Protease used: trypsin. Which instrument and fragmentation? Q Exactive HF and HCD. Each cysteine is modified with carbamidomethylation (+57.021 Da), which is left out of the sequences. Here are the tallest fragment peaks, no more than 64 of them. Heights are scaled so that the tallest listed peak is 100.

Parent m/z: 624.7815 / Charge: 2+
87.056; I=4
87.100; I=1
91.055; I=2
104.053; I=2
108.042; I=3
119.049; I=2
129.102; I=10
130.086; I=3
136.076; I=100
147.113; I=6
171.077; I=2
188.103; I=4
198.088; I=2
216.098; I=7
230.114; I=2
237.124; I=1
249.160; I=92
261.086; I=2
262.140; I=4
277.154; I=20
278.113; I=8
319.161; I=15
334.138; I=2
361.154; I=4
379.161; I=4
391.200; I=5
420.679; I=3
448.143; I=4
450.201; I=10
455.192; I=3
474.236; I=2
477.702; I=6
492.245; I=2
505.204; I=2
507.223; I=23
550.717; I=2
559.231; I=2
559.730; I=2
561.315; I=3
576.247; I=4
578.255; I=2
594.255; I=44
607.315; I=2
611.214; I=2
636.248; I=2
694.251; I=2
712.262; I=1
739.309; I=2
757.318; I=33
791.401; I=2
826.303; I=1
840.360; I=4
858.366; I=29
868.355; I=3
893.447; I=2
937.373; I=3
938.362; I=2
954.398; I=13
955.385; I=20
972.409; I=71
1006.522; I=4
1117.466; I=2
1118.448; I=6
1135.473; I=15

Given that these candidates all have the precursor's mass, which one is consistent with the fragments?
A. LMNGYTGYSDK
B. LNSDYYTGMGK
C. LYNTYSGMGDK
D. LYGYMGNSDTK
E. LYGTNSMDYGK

C

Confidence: 0.99
Assignments:
imm(N) 87.056
imm(M) 104.053
y1-H2O 129.102
y1-NH3 130.086
imm(Y) 136.076
y1 147.113
int. NT-CO 188.103
int. NT-H2O 198.088
int. NT 216.098
a2 249.160
y2 262.140
b2 277.154
int. YN 278.113
y3 319.161
y7 2+ 379.161
b3 391.200
y8-H2O 2+ 420.679
y4 450.201
b4-H2O 474.236
y9-H2O 2+ 477.702
b4 492.245
y5 507.223
y10-H2O 2+ 559.231
y10-NH3 2+ 559.730
y6-H2O 576.247
y6 594.255
y7-H2O 739.309
y7 757.318
y8-H2O 840.360
y8 858.366
y9-H2O 954.398
y9-NH3 955.385
y9 972.409
y10-H2O 1117.466
y10-NH3 1118.448
y10 1135.473